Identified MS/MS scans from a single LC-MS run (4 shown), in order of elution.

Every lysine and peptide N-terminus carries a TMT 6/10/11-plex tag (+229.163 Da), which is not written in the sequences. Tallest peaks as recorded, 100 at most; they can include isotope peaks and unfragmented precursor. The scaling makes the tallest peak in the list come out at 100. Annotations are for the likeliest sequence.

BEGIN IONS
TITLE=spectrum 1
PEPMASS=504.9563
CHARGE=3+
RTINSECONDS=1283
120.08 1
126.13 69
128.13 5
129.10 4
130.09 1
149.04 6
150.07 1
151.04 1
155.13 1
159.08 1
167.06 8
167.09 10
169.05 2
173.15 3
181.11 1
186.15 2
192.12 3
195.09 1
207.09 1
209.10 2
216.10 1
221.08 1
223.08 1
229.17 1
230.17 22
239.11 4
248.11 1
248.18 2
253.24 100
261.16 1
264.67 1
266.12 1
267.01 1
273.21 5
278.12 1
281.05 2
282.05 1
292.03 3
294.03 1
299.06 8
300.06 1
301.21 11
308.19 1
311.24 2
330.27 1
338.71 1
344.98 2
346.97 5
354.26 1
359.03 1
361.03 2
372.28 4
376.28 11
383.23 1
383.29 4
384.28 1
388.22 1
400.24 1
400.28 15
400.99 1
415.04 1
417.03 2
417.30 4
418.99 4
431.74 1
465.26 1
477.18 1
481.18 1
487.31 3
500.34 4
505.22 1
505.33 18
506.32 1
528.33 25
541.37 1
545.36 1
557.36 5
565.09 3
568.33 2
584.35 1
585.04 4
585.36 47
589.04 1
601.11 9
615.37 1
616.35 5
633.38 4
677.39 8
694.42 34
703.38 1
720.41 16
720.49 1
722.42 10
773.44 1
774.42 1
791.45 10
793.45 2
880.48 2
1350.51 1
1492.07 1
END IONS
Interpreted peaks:
  126.13 tag reporter
  128.13 tag reporter
  230.17 tag ion
  266.12 internal GHA
  273.21 a1
  301.21 b1
  308.19 y3-H2O^2
  372.28 a2
  376.28 y1
  388.22 b6-H2O^2
  400.28 b2
  431.74 b7-H2O^2
  487.31 y2-H2O
  500.34 a3
  528.33 b3
  557.36 a4
  568.33 b4-NH3
  585.36 b4
  615.37 y3-H2O
  616.35 y3-NH3
  633.38 y3
  694.42 a5
  703.38 y4-NH3
  720.41 y4
  722.42 b5
  773.44 y5-H2O
  774.42 y5-NH3
  791.45 y5
  793.45 b6
  880.48 b7
Putative peptide: AVQGHASQEK
Confidence: secure
Lower-ranked matches: -
Protein: Talin-1 (TLN1, Q9Y490) | Location: 2414-2423 | Species: Homo sapiens | Residues whose order the peaks leave open: Q8-E9

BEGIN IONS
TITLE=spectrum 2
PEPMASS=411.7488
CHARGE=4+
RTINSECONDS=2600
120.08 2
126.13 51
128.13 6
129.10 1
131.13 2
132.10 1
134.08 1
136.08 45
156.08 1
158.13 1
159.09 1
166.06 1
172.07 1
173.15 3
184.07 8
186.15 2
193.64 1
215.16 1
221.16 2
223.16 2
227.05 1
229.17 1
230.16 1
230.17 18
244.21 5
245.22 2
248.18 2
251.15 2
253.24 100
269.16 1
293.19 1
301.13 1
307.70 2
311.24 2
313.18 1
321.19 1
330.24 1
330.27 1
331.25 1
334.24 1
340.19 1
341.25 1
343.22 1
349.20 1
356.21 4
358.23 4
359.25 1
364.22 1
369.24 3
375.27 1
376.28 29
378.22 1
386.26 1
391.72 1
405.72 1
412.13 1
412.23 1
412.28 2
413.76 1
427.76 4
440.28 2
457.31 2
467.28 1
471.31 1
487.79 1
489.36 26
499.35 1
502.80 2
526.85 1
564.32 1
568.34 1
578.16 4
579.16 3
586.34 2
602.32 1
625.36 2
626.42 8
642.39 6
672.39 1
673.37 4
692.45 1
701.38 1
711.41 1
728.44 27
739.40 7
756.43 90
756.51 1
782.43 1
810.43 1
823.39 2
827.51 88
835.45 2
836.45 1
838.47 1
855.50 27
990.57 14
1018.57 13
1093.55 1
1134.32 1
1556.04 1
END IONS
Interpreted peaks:
  126.13 tag reporter
  128.13 tag reporter
  136.08 imm(Y)
  172.07 internal GN
  193.64 b1^2
  223.16 internal HL-CO
  230.17 tag ion
  251.15 internal HL
  293.19 b3^2
  301.13 internal YH
  313.18 b4-NH3^2
  359.25 y1-NH3
  376.28 y1
  440.28 b2-NH3
  457.31 b2
  489.36 y2
  568.34 b3-NH3
  625.36 b4-NH3
  626.42 y3
  642.39 b4
  728.44 a5
  739.40 b5-NH3
  756.43 b5
  827.51 a6
  838.47 b6-NH3
  855.50 b6
  990.57 a7
  1018.57 b7
Putative peptide: RAQGNVYHLK
Confidence: secure
Lower-ranked matches: -
Protein: LIM domain transcription factor LMO4 (LMO4, P61968) | Location: 102-111 | Species: Homo sapiens | Residues whose order the peaks leave open: none

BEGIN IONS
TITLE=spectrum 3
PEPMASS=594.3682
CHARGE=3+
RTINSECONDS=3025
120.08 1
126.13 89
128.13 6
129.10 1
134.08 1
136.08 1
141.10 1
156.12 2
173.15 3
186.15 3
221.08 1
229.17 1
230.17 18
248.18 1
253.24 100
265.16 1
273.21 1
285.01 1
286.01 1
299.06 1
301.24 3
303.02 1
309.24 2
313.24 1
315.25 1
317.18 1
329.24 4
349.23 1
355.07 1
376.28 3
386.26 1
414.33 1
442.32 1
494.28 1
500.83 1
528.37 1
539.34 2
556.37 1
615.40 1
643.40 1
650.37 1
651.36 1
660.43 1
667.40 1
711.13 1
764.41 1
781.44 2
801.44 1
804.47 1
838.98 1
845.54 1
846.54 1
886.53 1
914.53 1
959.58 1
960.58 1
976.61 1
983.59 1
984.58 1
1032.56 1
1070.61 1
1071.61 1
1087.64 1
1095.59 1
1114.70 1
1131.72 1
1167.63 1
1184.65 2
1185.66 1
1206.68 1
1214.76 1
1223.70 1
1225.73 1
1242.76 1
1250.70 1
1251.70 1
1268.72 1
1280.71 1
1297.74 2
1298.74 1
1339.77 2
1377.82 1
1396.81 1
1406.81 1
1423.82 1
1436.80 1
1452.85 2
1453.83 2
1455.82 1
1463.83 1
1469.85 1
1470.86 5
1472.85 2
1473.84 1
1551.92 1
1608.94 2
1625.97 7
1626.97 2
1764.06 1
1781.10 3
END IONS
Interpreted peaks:
  126.13 tag reporter
  128.13 tag reporter
  136.08 imm(Y)
  230.17 tag ion
  301.24 a1
  329.24 b1
  376.28 y1
  414.33 a2
  442.32 b2
  500.83 b5^2
  528.37 a3
  539.34 y2
  556.37 b3
  615.40 a4
  643.40 b4
  650.37 y3-NH3
  667.40 y3
  764.41 y4-NH3
  781.44 y4
  1114.70 b6
  1214.76 a7
  1225.73 y6
  1242.76 b7
  1339.77 y7
  1452.85 y8
  1781.10 parent
Putative peptide: VINSKNQYK
Confidence: probable
Lower-ranked matches: -
Protein: FACT complex subunit SPT16 (SUPT16H, Q9Y5B9) | Location: 362-370 | Species: Homo sapiens | Residues whose order the peaks leave open: none

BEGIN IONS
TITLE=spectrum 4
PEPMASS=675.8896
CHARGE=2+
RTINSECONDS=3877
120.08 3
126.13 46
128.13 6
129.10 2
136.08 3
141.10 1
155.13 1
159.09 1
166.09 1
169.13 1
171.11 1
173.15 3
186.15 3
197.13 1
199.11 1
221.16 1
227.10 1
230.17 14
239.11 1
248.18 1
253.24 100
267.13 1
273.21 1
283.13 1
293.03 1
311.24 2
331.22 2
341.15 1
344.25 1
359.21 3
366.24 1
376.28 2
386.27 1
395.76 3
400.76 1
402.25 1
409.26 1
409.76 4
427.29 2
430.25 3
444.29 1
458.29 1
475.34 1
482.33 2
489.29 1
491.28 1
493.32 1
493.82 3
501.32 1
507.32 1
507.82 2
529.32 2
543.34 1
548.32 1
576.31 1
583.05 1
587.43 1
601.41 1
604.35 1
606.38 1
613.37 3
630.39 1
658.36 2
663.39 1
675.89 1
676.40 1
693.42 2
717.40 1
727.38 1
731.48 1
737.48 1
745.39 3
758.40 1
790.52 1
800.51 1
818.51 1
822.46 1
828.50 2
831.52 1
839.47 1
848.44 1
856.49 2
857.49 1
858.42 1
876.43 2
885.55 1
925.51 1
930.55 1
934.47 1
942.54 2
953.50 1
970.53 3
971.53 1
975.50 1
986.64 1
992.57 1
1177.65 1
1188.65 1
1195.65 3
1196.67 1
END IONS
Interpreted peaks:
  126.13 tag reporter
  128.13 tag reporter
  230.17 tag ion
  331.22 a1
  359.21 b1
  376.28 y1
  402.25 a2
  430.25 b2
  475.34 y2
  501.32 a3
  529.32 b3
  606.38 y3
  658.36 b4
  675.89 parent^2
  693.42 y4
  717.40 a5
  727.38 b5-H2O
  745.39 b5
  822.46 y5
  848.44 a6
  858.42 b6-H2O
  876.43 b6
  975.50 b7
  992.57 y7
Putative peptide: EAVESMVK
Confidence: probable
Lower-ranked matches: -
Protein: Protein FAM136A (FAM136A, Q96C01) | Location: 11-18 | Species: Homo sapiens | Residues whose order the peaks leave open: none

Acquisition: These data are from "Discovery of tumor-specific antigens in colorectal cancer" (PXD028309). Biological source: Homo sapiens. Experimental condition: material: colon tissue (tumor and matched normal adjacent tissue); clinical group: colorectal cancer patient; extract: MHC class I immunoprecipitation (W6/32); tmt channels: normal adjacent tissue (126) and tumor (127N). The protease used was trypsin. What were the spectra measured on? Orbitrap Exploris 480.